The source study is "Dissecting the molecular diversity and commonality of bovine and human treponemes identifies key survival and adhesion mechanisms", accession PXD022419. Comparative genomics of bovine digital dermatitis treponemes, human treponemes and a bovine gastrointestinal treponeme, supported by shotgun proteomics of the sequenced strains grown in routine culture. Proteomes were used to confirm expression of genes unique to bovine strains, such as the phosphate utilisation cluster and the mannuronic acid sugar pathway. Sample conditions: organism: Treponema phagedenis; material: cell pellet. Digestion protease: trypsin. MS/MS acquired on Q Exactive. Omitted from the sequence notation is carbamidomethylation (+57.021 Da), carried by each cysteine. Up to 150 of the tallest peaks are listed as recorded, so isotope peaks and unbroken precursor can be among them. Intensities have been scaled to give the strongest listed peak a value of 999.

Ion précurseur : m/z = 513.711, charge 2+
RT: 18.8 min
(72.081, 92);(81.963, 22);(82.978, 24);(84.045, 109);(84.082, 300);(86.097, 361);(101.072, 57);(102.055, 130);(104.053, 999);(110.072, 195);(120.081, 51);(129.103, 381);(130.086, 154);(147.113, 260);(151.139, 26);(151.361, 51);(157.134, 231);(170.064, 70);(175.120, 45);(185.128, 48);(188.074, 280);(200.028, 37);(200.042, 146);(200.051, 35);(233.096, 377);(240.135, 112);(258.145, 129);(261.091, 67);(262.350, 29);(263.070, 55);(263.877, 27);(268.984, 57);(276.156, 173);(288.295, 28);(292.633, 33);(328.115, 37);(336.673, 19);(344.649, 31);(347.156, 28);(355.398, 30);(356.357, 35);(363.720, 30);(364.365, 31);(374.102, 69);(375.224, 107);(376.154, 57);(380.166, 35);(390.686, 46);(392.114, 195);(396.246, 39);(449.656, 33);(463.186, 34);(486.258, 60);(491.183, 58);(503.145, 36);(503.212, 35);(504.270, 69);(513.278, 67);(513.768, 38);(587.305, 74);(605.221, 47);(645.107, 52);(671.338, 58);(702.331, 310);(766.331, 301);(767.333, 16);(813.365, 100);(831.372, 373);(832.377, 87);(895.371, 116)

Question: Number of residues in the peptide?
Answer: The peptide has 8 residues.

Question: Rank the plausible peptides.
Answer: MEDM(+15.99)EVEK (confidence 0.99)

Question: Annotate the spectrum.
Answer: imm V at 72.081; imm E-H2O at 84.045; imm K-NH3 at 84.082; imm E at 102.055; imm M at 104.053; y1-H2O at 129.103; y1-NH3 at 130.086; y1 at 147.113; a2 at 233.096; y2-H2O at 258.145; b2 at 261.091; y2 at 276.156; EDM(+15.99)-H2O internal at 374.102; y3 at 375.224; M(+15.99)EV internal at 376.154; EDM(+15.99) internal at 392.114; y4-H2O at 486.258; DM(+15.99)EV internal at 491.183; y4 at 504.270; y5-CH4SO at 587.305; y6-CH4SO at 702.331; y6 at 766.331; y6+i at 767.333; y7-CH4SO at 831.372; y7-CH4SO+i at 832.377; y7 at 895.371

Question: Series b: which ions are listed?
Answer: b2.

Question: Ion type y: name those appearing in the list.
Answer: y1, y2, y3, y4, y6 and y7.

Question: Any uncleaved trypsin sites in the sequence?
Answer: The peptide contains none.

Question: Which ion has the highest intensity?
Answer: m/z 104.053 is due to imm M, that is, the immonium ion of methionine.